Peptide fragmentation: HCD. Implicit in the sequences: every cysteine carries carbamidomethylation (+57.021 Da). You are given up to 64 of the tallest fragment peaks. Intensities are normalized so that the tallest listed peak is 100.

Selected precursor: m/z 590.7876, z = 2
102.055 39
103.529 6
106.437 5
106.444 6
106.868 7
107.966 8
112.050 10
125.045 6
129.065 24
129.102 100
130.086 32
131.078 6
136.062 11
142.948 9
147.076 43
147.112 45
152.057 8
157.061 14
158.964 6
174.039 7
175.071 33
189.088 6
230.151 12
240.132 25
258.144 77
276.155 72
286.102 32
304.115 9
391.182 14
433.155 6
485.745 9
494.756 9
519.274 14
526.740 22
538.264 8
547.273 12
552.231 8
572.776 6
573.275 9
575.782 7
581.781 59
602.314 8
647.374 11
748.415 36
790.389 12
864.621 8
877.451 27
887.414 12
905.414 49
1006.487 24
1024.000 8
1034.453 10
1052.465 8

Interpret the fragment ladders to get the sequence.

With m/z 590.7876 and charge 2+, the precursor has a neutral mass of 1179.561 Da.

y series (read from the C-terminus; start 19.018, water plus a proton):
y1 147.112: +128.094 = K
y2 276.155: +129.043 = E
y3 391.182: +115.027 = D
y4 519.274: +128.092 = K
y5 647.374: +128.100 = K
y6 748.415: +101.041 = T
y7 877.451: +129.036 = E
y8 1006.487: +129.036 = E
The gap from the last y ion to the whole peptide (MH+) is 174.08, which corresponds to a gap consistent with S + S

b series, N-terminal residue first, counted from a proton (1.007):
b2 175.071: +174.064 = a gap consistent with S + S
b3 304.115: +129.044 = E
b4 433.155: +129.040 = E
b ion 790.389: +357.234 = a gap, left open
b ion 905.414: +115.025 = D
b ion 1034.453: +129.039 = E
Remainder from the last b ion to MH+ minus water: 128.10 = K

Reading, N- to C-terminus: {174.064}EETKKDEK (unresolved stretches are given as masses).

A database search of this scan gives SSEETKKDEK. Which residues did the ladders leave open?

SS accounts for the 174.064 gap (calc. 174.064).
Total: 1179.562 Da calculated, 1179.561 Da from the precursor.

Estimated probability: 0.99
Marked peaks: imm E (102.055) | y1-H2O (129.102) | y1-NH3 (130.086) | a2 (147.076) | y1 (147.112) | b2-H2O (157.061) | b2 (175.071) | internal TK (230.151) | y2-H2O (258.144) | y2 (276.155) | b3-H2O (286.102) | b3 (304.115) | y3 (391.182) | b4 (433.155) | y8-H2O²⁺ (494.756) | y4 (519.274) | y9-H2O²⁺ (538.264) | y9²⁺ (547.273) | parent-H2O²⁺ (581.781) | y5 (647.374) | y6 (748.415) | b7 (790.389) | y7 (877.451) | b8-H2O (887.414) | b8 (905.414) | y8 (1006.487) | b9 (1034.453)